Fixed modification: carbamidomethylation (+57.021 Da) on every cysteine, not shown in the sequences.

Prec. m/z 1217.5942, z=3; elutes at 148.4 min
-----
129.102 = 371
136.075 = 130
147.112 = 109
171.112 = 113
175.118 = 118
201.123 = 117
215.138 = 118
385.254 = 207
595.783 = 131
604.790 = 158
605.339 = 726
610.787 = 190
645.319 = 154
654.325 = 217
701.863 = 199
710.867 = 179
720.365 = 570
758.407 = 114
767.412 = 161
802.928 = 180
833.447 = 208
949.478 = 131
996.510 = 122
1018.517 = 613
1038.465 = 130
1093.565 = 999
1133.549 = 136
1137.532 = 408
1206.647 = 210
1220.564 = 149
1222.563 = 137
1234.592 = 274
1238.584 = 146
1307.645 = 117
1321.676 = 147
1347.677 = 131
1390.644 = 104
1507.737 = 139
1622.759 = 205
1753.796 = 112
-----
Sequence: ELKLDDLDDHVILAYEM[Oxidation]NGEDLPYLN[Deamidated]GYPLR
P(correct): 85%
Also possible: ELKLDDLDDHIVLAYEM[Oxidation]NGEDLPYLN[Deamidated]GYPLR [5%]
These differ by one swap of neighbours.
Calculated mass: 3649.7498 Da
Bonds covered: 10 of 30
Interpreted peaks, assuming the first: 136.075 imm Y; 175.118 y(1); 215.138 a(2); 385.254 y(3); 605.339 y(5); 720.365 y(6); 833.447 y(7); 996.510 y(8); 1093.565 y(9); 1206.647 y(10); 1321.676 y(11); 1507.737 y(13)

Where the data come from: Sample details: organism: microbial mat metagenome (Epsilon- and Gammaproteobacteria); material: filamentous microbial biofilm; setting: shallow-water marine gas vent, about 3 m depth; extract: total protein, Laemmli buffer and urea, in-gel trypsin digest; method: label-free nanoLC-MS/MS, C18, Q Exactive HF, data-dependent acquisition. For digestion, trypsin was used.